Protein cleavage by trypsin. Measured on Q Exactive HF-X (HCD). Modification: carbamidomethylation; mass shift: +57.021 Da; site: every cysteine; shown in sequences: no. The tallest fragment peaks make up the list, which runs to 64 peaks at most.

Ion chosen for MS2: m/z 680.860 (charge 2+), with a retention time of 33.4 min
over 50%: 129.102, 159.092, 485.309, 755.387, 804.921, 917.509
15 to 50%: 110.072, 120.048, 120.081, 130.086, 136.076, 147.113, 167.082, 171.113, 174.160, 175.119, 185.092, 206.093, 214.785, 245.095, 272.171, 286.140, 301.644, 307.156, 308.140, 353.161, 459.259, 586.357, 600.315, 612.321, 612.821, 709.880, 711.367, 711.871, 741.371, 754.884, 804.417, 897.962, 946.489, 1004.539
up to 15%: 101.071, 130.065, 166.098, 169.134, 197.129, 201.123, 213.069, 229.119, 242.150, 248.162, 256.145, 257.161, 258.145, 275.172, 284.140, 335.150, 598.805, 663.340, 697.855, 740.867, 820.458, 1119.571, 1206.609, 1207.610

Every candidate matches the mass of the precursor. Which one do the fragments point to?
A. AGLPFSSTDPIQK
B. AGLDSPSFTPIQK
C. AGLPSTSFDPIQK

AGLDSPSFTPIQK (B). Matched fragment ions of the b and y series: 5 for A, 10 for B and 5 for C.

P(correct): 99%
Ion assignments: 101.07 = a2 | 120.08 = F immonium | 129.10 = y1-H2O | 130.09 = y1-NH3 | 147.11 = y1 | 242.15 = b3 | 257.16 = y2-H2O | 258.15 = y2-NH3 | 275.17 = y2 | 286.14 = GLD internal | 459.26 = y8^2 | 485.31 = y4 | 586.36 = y5 | 820.46 = y7 | 917.51 = y8 | 1004.54 = y9 | 1119.57 = y10